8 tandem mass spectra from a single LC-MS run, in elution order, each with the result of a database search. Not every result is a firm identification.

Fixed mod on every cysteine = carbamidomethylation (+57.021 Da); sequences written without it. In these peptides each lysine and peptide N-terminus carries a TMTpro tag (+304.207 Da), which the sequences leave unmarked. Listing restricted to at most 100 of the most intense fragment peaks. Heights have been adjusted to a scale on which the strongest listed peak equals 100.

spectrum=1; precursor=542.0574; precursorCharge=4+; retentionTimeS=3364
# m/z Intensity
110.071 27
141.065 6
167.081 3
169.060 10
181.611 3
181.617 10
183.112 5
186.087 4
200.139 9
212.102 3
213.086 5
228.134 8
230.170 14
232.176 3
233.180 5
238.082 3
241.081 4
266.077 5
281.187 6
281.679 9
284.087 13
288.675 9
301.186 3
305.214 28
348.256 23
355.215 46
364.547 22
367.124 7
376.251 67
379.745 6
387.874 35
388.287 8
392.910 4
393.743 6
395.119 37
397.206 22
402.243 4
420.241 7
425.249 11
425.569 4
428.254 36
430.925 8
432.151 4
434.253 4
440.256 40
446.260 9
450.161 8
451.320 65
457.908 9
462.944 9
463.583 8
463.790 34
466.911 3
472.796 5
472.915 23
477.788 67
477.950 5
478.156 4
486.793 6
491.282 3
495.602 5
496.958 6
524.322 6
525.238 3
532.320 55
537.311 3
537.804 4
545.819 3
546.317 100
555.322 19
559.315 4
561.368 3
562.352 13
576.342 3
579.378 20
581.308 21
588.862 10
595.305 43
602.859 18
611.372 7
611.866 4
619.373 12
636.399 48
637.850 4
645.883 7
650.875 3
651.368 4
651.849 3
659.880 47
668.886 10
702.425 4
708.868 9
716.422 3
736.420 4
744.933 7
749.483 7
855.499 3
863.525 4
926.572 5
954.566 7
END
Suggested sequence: DRPLS[Phospho]VHLNLGQK (high)
Explained peaks: 110.071: immonium H, 186.087: int(GQ), 200.139: int(LN-CO), 228.134: int(LN), 281.679: y2-NH3++, 288.675: b2++, 305.214: intact tag, 393.743: b4++, 397.206: b7+++, 420.241: b1, 428.254: b5-H3PO4++, 451.320: y1, 472.915: b9+++, 477.788: b6-H3PO4++, 537.804: precursor-NH3++++, 546.317: b7-H3PO4++, 559.315: b2-NH3, 561.368: y2-H2O, 562.352: y2-NH3, 576.342: b2, 579.378: y2, 595.305: b7++, 602.859: b8-H3PO4++, 619.373: y3-NH3, 636.399: y3, 651.849: b8++, 659.880: b9-H3PO4++, 708.868: b9++, 716.422: b10-H3PO4++, 744.933: b11-H3PO4++, 749.483: y4, 855.499: b5-H3PO4, 863.525: y5, 954.566: b6-H3PO4

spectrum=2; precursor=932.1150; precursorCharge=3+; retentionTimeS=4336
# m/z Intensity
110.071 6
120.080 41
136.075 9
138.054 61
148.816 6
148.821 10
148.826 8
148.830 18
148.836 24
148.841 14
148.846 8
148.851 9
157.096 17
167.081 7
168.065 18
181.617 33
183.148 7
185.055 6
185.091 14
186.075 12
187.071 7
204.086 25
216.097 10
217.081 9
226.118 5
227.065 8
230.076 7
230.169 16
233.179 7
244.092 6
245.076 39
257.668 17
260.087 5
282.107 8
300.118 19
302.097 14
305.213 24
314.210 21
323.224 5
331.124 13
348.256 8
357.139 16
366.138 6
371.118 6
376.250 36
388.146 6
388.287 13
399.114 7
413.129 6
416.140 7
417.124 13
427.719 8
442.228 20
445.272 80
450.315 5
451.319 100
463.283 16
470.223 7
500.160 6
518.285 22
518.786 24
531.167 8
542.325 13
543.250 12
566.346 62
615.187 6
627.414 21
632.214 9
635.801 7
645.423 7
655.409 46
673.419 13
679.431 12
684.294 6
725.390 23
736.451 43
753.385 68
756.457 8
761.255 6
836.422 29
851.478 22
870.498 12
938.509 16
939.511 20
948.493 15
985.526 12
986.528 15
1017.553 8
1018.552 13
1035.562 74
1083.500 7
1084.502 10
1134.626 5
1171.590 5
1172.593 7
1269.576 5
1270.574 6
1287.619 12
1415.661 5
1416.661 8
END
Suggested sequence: AS[Phospho]PITNDGEDEFVPSDGLDK (high)
Explained peaks: 120.080: immonium F, 157.096: int(PS-CO), 167.081: int(PS-H2O), 185.091: int(PS), 187.071: int(GE), 216.097: int(TN), 217.081: int(ED-CO), 227.065: int(ED-H2O), 230.076: int(ND), 245.076: int(ED), 260.087: int(SDG), 282.107: int(PSD-H2O), 300.118: int(PSD), 302.097: int(DGE), 305.213: intact tag, 331.124: int(TND), 348.256: a1, 357.139: int(PSDG), 376.250: b1, 388.146: int(TNDG), 416.140: int(NDGE), 417.124: int(DGED), 445.272: b2-H3PO4, 451.319: y1, 470.223: int(PSDGL), 518.285: y7++, 518.786: y7++ isotope, 542.325: b3-H3PO4, 543.250: b2, 566.346: y2, 655.409: b4-H3PO4, 679.431: y3, 725.390: a4, 736.451: y4, 753.385: b4, 756.457: b5-H3PO4, 836.422: b5-H2O, 851.478: y5, 870.498: b6-H3PO4, 938.509: y6, 985.526: b7-H3PO4, 1017.553: y7-H2O, 1035.562: y7, 1083.500: b7, 1134.626: y8, 1171.590: b9-H3PO4, 1172.593: b9-H3PO4 isotope, 1269.576: b9, 1270.574: b9 isotope, 1415.661: b11-H3PO4, 1416.661: b11-H3PO4 isotope

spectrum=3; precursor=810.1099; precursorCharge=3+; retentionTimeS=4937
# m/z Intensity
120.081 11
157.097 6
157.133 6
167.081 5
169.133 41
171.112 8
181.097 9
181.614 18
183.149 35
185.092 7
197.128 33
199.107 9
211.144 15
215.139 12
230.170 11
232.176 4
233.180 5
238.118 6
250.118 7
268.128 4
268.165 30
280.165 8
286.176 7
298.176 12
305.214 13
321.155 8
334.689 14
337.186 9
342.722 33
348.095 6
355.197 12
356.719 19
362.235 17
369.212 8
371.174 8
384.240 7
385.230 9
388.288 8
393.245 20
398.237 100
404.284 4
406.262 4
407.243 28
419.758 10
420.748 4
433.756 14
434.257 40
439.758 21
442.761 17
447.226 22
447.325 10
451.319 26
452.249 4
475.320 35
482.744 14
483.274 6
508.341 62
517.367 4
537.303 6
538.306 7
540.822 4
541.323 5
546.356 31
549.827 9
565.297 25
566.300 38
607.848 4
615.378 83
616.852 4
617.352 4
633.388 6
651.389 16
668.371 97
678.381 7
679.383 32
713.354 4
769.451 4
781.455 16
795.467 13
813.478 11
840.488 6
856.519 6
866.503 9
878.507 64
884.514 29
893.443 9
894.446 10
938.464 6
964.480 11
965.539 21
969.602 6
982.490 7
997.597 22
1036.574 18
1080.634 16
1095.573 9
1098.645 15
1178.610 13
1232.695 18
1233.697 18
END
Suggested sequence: GLAS[Phospho]PTAITPVASPICGK (high)
Explained peaks: 157.097: int(SP-CO), 167.081: int(SP-H2O), 169.133: int(PV-CO), 171.112: int(VA), 181.097: int(PT-H2O), 183.149: int(PI-CO), 185.092: int(SP), 197.128: int(PV), 199.107: int(PT), 211.144: int(PI), 215.139: int(IT), 268.165: int(PVA), 280.165: int(TPV-H2O), 286.176: int(TAI), 298.176: int(TPV), 305.214: intact tag, 334.689: y3++, 355.197: int(PVAS), 362.235: b1, 369.212: int(TPVA), 371.174: int(PIC), 439.758: y5++, 447.325: a2, 451.319: y1, 452.249: int(PVASP), 475.320: b2, 483.274: y6++, 508.341: y2, 546.356: b3, 607.848: y9-H2O++, 615.378: b4-H3PO4, 616.852: y9++, 617.352: y9++ isotope, 668.371: y3, 713.354: b4, 781.455: y4, 813.478: b6-H3PO4, 878.507: y5, 884.514: b7-H3PO4, 893.443: b6-H2O, 894.446: b6-H2O isotope, 964.480: b7-H2O, 965.539: y6, 982.490: b7, 997.597: b8-H3PO4, 1036.574: y7, 1095.573: b8, 1098.645: b9-H3PO4, 1178.610: b9-H2O, 1232.695: y9, 1233.697: y9 isotope

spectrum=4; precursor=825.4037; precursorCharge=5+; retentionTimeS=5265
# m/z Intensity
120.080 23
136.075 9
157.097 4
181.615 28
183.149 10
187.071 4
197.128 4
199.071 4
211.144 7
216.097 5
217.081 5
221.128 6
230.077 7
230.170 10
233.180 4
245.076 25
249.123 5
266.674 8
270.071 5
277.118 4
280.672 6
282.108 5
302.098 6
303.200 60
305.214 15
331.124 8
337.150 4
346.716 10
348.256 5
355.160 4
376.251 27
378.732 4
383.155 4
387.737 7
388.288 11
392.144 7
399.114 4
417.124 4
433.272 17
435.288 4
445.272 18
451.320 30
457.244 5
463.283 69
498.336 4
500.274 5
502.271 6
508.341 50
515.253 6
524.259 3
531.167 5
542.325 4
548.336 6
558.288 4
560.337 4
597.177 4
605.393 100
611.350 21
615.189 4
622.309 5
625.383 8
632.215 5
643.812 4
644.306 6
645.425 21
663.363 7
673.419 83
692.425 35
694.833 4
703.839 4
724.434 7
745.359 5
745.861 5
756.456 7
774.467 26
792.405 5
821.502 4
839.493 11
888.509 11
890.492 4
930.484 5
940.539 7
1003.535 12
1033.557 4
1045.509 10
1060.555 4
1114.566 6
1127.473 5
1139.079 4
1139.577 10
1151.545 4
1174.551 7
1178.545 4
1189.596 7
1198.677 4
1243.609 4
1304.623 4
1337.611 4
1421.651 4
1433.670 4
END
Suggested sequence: ASPITNDGEDEFVPS[Phospho]DGLDKDEYTFSPGK (fairly high) / ASPITNDGEDEFVPSDGLDKDEY[Phospho]TFSPGK (very low)
Explained peaks under the best match: 120.080: immonium F, 136.075: immonium Y, 183.149: int(PI-CO), 187.071: int(GE), 197.128: int(VP), 211.144: int(PI), 216.097: int(TN), 217.081: int(ED-CO), 221.128: int(TF-CO), 230.077: int(ND), 245.076: int(ED), 249.123: int(TF), 277.118: int(EF), 302.098: int(DGE), 303.200: y3++, 305.214: intact tag, 331.124: int(TND), 346.716: y4++, 348.256: a1, 376.251: b1, 392.144: int(DEF), 417.124: int(DGED), 435.288: a2, 445.272: b2-H2O, 451.320: y1, 463.283: b2, 508.341: y2, 542.325: b3-H2O, 548.336: int(DK), 560.337: b3, 605.393: y3, 645.425: a4, 663.363: int(DKD), 673.419: b4, 692.425: y4, 756.456: b5-H2O, 774.467: b5, 792.405: int(DKDE), 839.493: y5, 888.509: b6, 890.492: y10++, 940.539: y6, 1003.535: b7, 1060.555: b8, 1189.596: b9, 1304.623: b10, 1433.670: b11

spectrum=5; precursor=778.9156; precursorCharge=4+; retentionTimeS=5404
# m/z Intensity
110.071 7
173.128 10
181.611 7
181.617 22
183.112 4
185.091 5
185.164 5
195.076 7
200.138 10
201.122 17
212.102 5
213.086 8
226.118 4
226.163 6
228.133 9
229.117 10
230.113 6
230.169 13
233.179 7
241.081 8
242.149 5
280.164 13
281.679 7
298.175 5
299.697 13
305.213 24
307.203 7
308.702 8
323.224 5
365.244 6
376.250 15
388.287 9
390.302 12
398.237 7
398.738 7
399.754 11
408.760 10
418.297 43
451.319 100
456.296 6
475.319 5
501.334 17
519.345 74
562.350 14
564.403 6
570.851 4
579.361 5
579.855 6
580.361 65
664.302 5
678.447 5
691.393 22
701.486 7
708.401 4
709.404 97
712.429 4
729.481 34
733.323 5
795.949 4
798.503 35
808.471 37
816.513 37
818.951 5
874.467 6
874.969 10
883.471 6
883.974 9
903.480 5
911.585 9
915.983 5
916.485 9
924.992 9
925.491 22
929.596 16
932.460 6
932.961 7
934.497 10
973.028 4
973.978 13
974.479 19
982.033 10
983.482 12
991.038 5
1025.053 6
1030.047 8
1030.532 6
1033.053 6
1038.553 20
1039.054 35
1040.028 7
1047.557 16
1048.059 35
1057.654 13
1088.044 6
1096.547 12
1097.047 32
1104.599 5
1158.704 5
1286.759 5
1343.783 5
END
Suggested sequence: ITPLSLQTQGSS[Phospho]HETLNIVEEK (low) / ITPLSLQTQGS[Phospho]SHETLNIVEEK (low)
Explained peaks under the best match: 110.071: immonium H, 173.128: int(LS-CO), 183.112: int(LS-H2O), 200.138: int(LN-CO), 201.122: int(LS), 212.102: int(QT-H2O), 226.163: y1++, 228.133: int(LN), 229.117: int(VE), 230.113: int(QT), 242.149: int(LQ), 280.164: int(PLS-H2O), 281.679: y2-H2O++, 298.175: int(PLS), 305.213: intact tag, 390.302: a1, 418.297: b1, 451.319: y1, 501.334: b2-H2O, 519.345: b2, 562.350: y2-H2O, 580.361: y2, 691.393: y3-H2O, 701.486: a4, 709.404: y3, 729.481: b4, 798.503: b5-H2O, 808.471: y4, 816.513: b5, 818.951: b13-H3PO4++, 883.471: b14-H3PO4++, 883.974: b14-H3PO4++ isotope, 911.585: b6-H2O, 929.596: b6, 932.460: b14++, 932.961: b14++ isotope, 973.978: b15-H2O++, 974.479: b15-NH3++, 1047.557: b17-H3PO4++, 1048.059: b17-H3PO4++ isotope, 1057.654: b7, 1096.547: b17++, 1158.704: b8, 1286.759: b9, 1343.783: b10

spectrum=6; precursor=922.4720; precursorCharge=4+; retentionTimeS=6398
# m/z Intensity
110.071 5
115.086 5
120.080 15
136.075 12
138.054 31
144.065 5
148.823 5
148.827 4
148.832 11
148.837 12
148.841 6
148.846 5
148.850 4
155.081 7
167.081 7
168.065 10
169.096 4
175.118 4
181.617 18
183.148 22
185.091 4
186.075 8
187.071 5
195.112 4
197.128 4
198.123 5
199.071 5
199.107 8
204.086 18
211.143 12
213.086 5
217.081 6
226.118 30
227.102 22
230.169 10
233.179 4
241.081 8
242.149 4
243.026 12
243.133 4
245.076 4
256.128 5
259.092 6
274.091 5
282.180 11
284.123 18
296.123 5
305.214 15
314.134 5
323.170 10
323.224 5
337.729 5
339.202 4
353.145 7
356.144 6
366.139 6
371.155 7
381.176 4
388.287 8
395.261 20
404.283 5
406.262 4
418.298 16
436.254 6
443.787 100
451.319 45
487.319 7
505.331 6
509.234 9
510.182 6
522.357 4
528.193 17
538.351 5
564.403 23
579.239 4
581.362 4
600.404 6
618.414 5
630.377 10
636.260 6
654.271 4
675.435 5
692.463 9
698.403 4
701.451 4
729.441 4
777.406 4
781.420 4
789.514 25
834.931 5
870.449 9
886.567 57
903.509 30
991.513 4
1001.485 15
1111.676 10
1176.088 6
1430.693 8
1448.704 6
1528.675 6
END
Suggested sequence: LSLTS[Phospho]DPEEGDPLALGPESPGEPQPPQLK (low) / LSLT[Phospho]SDPEEGDPLALGPESPGEPQPPQLK (very low)
Explained peaks under the best match: 242.149: int(ALG), 282.180: int(PLA), 284.123: int(GPE), 296.123: int(PES-H2O), 305.214: intact tag, 314.134: int(PES), 323.170: int(PQP), 339.202: int(PQL), 356.144: int(PEE), 371.155: int(GPES), 381.176: int(PGEP), 395.261: y4++, 418.298: b1, 436.254: int(PPQL), 443.787: y5++, 451.319: y1, 487.319: b2-H2O, 505.331: b2, 509.234: int(PGEPQ), 528.193: int(PEEGD), 564.403: y2, 600.404: b3-H2O, 618.414: b3, 675.435: y3-NH3, 692.463: y3, 701.451: b4-H2O, 789.514: y4, 886.567: y5, 903.509: b6-H3PO4, 1001.485: b6, 1111.676: y7, 1430.693: b11-H3PO4, 1528.675: b11

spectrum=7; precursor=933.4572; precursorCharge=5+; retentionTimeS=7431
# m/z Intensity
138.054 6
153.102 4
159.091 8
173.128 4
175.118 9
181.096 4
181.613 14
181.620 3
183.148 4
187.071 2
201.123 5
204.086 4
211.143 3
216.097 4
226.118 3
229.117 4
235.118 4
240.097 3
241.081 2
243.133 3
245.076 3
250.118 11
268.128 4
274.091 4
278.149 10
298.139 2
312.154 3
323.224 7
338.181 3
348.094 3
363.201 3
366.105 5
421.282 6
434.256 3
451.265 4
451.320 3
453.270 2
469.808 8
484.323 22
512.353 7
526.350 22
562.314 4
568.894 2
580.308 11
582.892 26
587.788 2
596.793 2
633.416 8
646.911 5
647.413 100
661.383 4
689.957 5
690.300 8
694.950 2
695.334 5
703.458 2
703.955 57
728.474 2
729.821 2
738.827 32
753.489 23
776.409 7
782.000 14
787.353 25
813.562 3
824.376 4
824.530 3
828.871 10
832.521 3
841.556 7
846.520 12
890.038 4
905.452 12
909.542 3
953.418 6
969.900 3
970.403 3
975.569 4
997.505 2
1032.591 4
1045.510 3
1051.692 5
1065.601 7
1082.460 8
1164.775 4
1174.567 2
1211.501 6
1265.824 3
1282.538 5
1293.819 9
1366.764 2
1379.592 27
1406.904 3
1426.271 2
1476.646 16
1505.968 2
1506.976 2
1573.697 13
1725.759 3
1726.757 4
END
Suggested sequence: RPAVLPLLELVGESGNNTSTDGSLPST[Phospho]PPPAEEEEDELYR (medium) / RPAVLPLLELVGESGNNTSTDGSLPS[Phospho]TPPPAEEEEDELYR (very low)
Explained peaks under the best match: 173.128: int(SL-CO), 175.118: y1, 183.148: int(LP-CO), 187.071: int(GE), 201.123: int(SL), 211.143: int(LP), 216.097: int(NT), 243.133: int(LE), 245.076: int(ED), 298.139: int(PAE), 338.181: y2, 348.094: int(PST[Phospho]-H2O), 363.201: int(PPPA), 366.105: int(PST[Phospho]), 421.282: b5++, 451.265: y3, 453.270: int(PLLE), 469.808: b6++, 526.350: b7++, 580.308: y4, 582.892: b8++, 647.413: b9++, 690.300: y11++, 694.950: b10-H2O++, 695.334: y5, 703.955: b10++, 728.474: b4, 729.821: y12-H2O++, 738.827: y12++, 753.489: b11++, 782.000: b12++, 787.353: y13++, 813.562: a5, 824.376: y6, 824.530: b5-NH3, 828.871: y14-H3PO4++, 841.556: b5, 846.520: b13++, 890.038: b14++, 909.542: b15-H2O++, 953.418: y7, 969.900: y16++, 970.403: y16++ isotope, 975.569: b16++, 1032.591: b17++, 1051.692: b7, 1082.460: y8, 1164.775: b8, 1211.501: y9, 1265.824: a9, 1282.538: y10, 1293.819: b9, 1379.592: y11, 1406.904: b10, 1476.646: y12, 1505.968: b11, 1506.976: b11 isotope, 1573.697: y13

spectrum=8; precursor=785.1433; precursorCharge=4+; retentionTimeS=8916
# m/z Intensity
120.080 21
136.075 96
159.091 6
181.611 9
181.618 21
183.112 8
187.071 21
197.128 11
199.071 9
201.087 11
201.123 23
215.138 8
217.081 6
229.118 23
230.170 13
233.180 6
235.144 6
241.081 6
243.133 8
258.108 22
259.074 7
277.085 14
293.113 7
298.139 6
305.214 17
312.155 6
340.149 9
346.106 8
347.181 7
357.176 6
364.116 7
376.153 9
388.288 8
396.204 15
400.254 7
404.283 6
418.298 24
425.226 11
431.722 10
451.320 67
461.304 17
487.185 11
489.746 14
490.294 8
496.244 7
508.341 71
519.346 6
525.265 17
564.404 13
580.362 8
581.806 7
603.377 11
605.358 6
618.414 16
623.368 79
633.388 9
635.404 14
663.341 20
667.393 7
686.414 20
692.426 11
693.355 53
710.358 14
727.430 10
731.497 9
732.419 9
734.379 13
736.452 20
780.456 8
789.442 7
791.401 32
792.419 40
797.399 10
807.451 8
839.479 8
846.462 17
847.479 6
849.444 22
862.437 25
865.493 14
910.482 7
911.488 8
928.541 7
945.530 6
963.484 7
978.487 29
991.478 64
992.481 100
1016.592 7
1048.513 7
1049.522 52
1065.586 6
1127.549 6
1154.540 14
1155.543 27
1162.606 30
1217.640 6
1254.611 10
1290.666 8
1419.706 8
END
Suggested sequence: LCDVGEAIQEVM[Oxidation]ESYEVEIDGK (high)
Explained peaks: 136.075: immonium Y, 258.108: int(GEA), 305.214: intact tag, 346.106: int(M[Oxidation]ES-H2O), 357.176: int(QEV), 364.116: int(M[Oxidation]ES), 376.153: int(EVM[Oxidation]), 418.298: b1, 451.320: y1, 508.341: y2, 605.358: y3-H2O, 623.368: y3, 693.355: b3, 736.452: y4, 792.419: b4, 847.479: y5-H2O, 849.444: b5, 865.493: y5, 978.487: b6, 1049.522: b7, 1162.606: b8, 1290.666: b9, 1419.706: b10

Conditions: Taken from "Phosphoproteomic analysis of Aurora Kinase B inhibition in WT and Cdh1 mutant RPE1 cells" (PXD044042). Organism of origin: Homo sapiens. Sample details: strain: RPE1; material: cells; tmt mix: wild type and Cdh1 mutant, barasertib and untreated. Proteolysis: trypsin. Measured on Orbitrap Eclipse (HCD).